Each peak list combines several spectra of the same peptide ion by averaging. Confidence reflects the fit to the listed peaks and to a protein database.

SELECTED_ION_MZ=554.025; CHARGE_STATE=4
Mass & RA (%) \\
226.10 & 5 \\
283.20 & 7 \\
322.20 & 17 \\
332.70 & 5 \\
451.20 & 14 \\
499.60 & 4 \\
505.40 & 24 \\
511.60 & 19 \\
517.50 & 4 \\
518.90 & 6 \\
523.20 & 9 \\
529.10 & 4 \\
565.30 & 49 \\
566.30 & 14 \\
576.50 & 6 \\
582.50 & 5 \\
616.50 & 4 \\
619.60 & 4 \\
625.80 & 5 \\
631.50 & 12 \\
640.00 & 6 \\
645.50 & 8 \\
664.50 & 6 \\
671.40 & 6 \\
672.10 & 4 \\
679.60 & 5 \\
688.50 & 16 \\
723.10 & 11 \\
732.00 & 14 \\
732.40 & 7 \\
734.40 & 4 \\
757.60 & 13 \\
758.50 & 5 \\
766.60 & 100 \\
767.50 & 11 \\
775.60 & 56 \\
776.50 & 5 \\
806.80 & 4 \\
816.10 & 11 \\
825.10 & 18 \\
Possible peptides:
#1 DKPVFFVFHGGSGSSVNEFR: very likely, 90%
PTMs: none | Formula: C102H145N27O29 | Explained intensity: 67% | Bond coverage: 7 of 19 | Protein's organism: Schizosaccharomyces pombe | Stretches of unproven order: D1-G11, S12-G13, F19-R20
Explained peaks: b15-H2O++ 766.60 | b15++ 775.60 | y4 565.30 | b16++ 825.10 | y2 322.20 | b13++ 688.50 | y4 isotope 566.30 | y3 451.20 | b14++ 732.00 | b18+++ 631.50 | b16-H2O++ 816.10 | b14-H2O++ 723.10 | y4++ 283.20 | y5 664.50 | y5++ 332.70 | b11++ 616.50

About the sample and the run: Sample: Schizosaccharomyces pombe. Fragmentation: CID. Fragment m/z values are accurate only to about 0.5.